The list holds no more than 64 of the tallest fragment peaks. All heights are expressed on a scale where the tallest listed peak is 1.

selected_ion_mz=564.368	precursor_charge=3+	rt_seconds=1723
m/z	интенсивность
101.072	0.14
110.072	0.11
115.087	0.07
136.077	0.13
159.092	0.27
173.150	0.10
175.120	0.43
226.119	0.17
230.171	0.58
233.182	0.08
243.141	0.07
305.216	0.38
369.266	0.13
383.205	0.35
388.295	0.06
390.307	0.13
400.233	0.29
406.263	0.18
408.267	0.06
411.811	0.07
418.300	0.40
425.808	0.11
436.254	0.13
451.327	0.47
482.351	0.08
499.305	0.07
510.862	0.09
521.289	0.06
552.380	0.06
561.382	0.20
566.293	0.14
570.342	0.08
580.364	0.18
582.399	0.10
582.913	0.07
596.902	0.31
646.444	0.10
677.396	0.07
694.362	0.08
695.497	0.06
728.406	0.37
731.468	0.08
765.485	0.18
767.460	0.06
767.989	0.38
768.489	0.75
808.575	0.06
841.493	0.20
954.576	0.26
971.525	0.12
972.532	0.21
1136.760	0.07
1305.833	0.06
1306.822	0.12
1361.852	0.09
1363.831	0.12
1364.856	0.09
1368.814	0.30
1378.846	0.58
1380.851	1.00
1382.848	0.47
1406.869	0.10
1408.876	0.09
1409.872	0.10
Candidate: (tmtpro)-K(tmtpro)LIGTAVPQR
Estimated confidence: firm, 99%
PTMs: a TMTpro tag on the N-terminus and a TMTpro tag on K1
Theoretical neutral mass: 1690.0751 Da
Explained intensity: 29%
Bond coverage: 8 of 9
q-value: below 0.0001
Protein: Microtubule-associated protein RP/EB family member 3 (Mapre3, Q6PER3)
Location: 151-160
Protein's organism: Mus musculus
Fragment assignments: y1 at 175.12 | y3 at 400.23 | y4 at 499.31 | y5 at 570.34 | y7 at 728.41 | y8 at 841.49 | y9 at 954.58 | b1(2+) at 369.27 | b2(2+) at 425.81 | b3(2+) at 482.35 | b4(2+) at 510.86 | b5(2+) at 561.38 | b6(2+) at 596.90 | b7(2+) at 646.44 | y3-NH3 at 383.21 | b5-H2O(2+) at 552.38 | imm Q at 101.07 | cleaved tag at 305.22

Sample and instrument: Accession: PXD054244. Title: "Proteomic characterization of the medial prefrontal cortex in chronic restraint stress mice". Sample organism: Mus musculus. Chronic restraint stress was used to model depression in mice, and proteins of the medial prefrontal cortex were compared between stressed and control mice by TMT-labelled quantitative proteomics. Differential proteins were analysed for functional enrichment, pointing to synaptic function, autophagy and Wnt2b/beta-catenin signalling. Experimental condition: material: medial prefrontal cortex. Digested with trypsin. Tandem mass spectra were obtained on Orbitrap Fusion Lumos.